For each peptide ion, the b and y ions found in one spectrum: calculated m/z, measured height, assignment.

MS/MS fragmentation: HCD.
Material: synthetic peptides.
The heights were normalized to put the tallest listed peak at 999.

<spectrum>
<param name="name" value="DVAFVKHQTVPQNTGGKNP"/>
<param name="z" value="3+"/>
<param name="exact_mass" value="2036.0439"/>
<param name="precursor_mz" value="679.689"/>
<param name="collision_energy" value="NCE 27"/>
<mz>116.071 215.103 230.114 286.140 408.204 433.208 456.730 463.248 472.251 506.265 513.772 532.277 563.306 573.299 611.833 675.862 687.342 689.347 732.883 753.395 783.407 802.929 811.918 815.401 876.463 904.476 911.982 912.453 925.489 961.498 1011.522 1026.537 1112.569 1125.605</mz>
<intensity>290 310 120 200 20 110 809 50 60 40 210 60 340 60 30 40 90 50 40 70 50 80 30 70 110 370 230 999 30 240 40 50 20 420</intensity>
<assignment>"y1" "b2" "y2" "b3" "y8++" "b4" "y9++" "b8++" "y5" "y10++" "b9++" "b5" "b10++" "y6" "b11++" "b12++" "y7" "y13++" "b13++" "y14++" "b14++" "y15++" "b15++" "y8" "y16++" "b17++" "y17++" "y9" "b8" "b18++" "y10" "b9" "y11" "b10"</assignment>
</spectrum>

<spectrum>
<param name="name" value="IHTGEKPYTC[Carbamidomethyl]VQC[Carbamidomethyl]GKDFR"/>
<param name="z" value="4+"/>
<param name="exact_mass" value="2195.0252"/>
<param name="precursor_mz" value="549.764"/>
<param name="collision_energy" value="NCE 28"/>
<mz>175.119 251.150 322.187 352.198 391.684 424.194 437.214 455.714 463.740 505.248 510.899 514.264 538.262 553.597 565.309 585.263 587.280 594.279 615.619 622.331 625.622 635.787 643.814 649.301 666.357 694.988 717.319 765.845 782.361 829.893 910.420 1009.488 1169.519</mz>
<intensity>20 559 529 40 20 20 40 20 20 40 160 10 70 30 20 70 10 20 130 80 80 140 20 999 30 80 70 290 80 20 40 20 10</intensity>
<assignment>"y1" "b2" "y2" "b3" "y6++" "y10+++" "y3" "y7++" "b8++" "y8++" "y12+++" "b9++" "b5" "y13+++" "y4" "y9++" "b15+++" "b10++" "y15+++" "y5" "b16+++" "y10++" "b11++" "y16+++" "b6" "y17+++" "y11++" "y12++" "y6" "y13++" "y7" "y8" "y9"</assignment>
</spectrum>

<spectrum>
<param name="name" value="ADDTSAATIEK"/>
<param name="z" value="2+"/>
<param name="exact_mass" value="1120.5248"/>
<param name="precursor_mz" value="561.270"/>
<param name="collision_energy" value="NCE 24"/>
<mz>147.113 187.071 276.155 302.098 389.239 403.146 410.724 468.238 490.178 490.287 525.751 561.215 561.324 632.252 632.361 719.393 733.300 820.441 935.468 1050.495</mz>
<intensity>70 500 110 320 80 310 30 40 70 170 30 60 340 40 500 999 20 410 709 110</intensity>
<assignment>"y1" "b2" "y2" "b3" "y3" "b4" "y8++" "y9++" "b5" "y4" "y10++" "b6" "y5" "b7" "y6" "y7" "b8" "y8" "y9" "y10"</assignment>
</spectrum>

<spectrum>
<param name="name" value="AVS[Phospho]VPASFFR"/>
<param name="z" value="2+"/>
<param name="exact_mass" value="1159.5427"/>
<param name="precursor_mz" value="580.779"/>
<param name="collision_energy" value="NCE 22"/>
<mz>171.113 175.119 322.187 338.111 362.692 437.180 469.256 545.260 556.288 627.325 724.378 823.446 990.444</mz>
<intensity>90 20 20 70 70 10 20 10 30 20 999 40 140</intensity>
<assignment>"b2" "y1" "y2" "b3" "y6++" "b4" "y3" "y9++" "y4" "y5" "y6" "y7" "y8"</assignment>
</spectrum>

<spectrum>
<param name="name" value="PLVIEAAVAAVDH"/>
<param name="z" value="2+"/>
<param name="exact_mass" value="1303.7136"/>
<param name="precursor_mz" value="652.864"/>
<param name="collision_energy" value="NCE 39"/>
<mz>156.077 211.144 271.104 310.213 370.172 423.297 441.209 512.246 552.339 611.315 623.376 682.352 694.413 753.389 882.432 995.516 1094.584</mz>
<intensity>350 999 350 370 140 30 120 130 20 30 20 30 20 30 30 20 10</intensity>
<assignment>"y1" "b2" "y2" "b3" "y3" "b4" "y4" "y5" "b5" "y6" "b6" "y7" "b7" "y8" "y9" "y10" "y11"</assignment>
</spectrum>

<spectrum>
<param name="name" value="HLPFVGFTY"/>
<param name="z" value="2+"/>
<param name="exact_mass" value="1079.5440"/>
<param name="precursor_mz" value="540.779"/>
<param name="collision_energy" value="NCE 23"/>
<mz>182.081 251.150 283.129 326.184 399.719 430.197 450.242 487.219 495.271 586.287 594.340 651.361 798.430 830.408 899.477</mz>
<intensity>609 230 819 50 160 30 400 30 90 50 260 420 999 20 589</intensity>
<assignment>"y1" "b2" "y2" "b6++" "b7++" "y3" "b8++" "y4" "b4" "y5" "b5" "b6" "b7" "y7" "b8"</assignment>
</spectrum>

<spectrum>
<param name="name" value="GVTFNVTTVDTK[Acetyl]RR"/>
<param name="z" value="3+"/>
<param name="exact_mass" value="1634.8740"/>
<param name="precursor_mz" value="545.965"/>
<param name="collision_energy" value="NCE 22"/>
<mz>157.097 258.145 459.262 509.786 559.320 616.341 689.875 731.388 740.399</mz>
<intensity>90 50 10 120 90 400 340 20 999</intensity>
<assignment>"b2" "b3" "y7++" "y8++" "y9++" "y10++" "y11++" "b13++" "y12++"</assignment>
</spectrum>

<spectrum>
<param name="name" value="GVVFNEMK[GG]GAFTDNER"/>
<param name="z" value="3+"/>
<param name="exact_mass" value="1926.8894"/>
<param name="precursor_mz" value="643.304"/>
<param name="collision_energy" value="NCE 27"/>
<mz>157.097 175.119 256.166 304.162 391.177 403.234 418.204 533.231 576.276 634.279 641.796 646.320 706.317 763.339 781.348 836.873 852.385 877.396 886.407 909.406 1147.556 1151.544 1282.584</mz>
<intensity>370 90 370 50 150 40 170 260 210 709 330 50 170 609 689 889 190 100 549 999 50 150 70</intensity>
<assignment>"b2" "y1" "b3" "y2" "y6++" "b4" "y3" "y4" "y9++" "y5" "y10++" "b6" "y11++" "y12++" "y6" "y13++" "y7" "b15++" "y14++" "y8" "b10" "y9" "y10"</assignment>
</spectrum>

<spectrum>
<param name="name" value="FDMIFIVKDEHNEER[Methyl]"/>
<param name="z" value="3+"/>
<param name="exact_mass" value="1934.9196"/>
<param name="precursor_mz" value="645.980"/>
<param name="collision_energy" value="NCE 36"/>
<mz>189.135 263.103 318.177 349.664 394.143 447.220 471.699 507.227 535.747 561.263 585.281 641.823 698.322 715.357 771.899 827.364 837.419 942.391 1070.486 1169.555 1282.639</mz>
<intensity>420 999 250 80 320 50 160 50 529 290 639 350 370 709 150 370 80 749 619 490 60</intensity>
<assignment>"y1" "b2" "y2" "y5++" "b3" "y3" "y7++" "b4" "y8++" "y4" "y9++" "y10++" "y5" "y11++" "y12++" "y6" "y13++" "y7" "y8" "y9" "y10"</assignment>
</spectrum>